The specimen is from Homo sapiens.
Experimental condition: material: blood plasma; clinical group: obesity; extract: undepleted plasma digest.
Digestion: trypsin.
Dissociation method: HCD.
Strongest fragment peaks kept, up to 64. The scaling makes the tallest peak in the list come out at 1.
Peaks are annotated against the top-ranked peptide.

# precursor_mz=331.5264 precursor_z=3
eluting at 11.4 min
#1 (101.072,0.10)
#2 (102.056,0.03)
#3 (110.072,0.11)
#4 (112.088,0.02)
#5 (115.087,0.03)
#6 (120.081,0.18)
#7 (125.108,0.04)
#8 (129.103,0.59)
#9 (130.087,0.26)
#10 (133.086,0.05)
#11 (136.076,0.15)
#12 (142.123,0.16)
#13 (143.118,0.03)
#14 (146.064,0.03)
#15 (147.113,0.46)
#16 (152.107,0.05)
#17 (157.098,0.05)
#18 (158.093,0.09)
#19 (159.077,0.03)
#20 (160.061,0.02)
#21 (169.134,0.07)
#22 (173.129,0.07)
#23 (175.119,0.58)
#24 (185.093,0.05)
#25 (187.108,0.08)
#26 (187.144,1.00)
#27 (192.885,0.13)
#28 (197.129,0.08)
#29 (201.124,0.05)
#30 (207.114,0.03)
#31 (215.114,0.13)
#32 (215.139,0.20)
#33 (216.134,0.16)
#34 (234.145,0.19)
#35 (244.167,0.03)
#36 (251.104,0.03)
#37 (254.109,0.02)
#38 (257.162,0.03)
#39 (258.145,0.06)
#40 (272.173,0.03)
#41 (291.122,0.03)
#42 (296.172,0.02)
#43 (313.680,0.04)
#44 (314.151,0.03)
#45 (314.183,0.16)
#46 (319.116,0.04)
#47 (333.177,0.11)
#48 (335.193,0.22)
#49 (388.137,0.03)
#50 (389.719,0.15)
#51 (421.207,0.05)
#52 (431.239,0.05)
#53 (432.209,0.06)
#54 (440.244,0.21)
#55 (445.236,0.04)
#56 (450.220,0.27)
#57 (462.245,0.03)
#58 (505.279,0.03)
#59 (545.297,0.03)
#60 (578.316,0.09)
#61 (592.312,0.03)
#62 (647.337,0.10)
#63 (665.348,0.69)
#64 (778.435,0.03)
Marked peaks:
y1: 147.11
y2: 234.15
y3: 335.19
y4: 450.22
y5: 578.32
y6: 665.35
y6++: 333.18
y7: 778.44
y7++: 389.72
y8++: 440.24
b2: 215.14
y1-H2O: 129.10
y1-NH3: 130.09
y2-H2O: 216.13
y4-H2O: 432.21
y6-H2O: 647.34
y8-H2O++: 431.24
b2-H2O: 197.13
a2: 187.14
IS-CO internal: 173.13
IS internal: 201.12
Best hit: LTISKDTSK
Conf.: almost certain
Chemical formula: C42H77N11O16; Monoisotopic mass: 991.5550 Da; Bonds covered: 8 of 8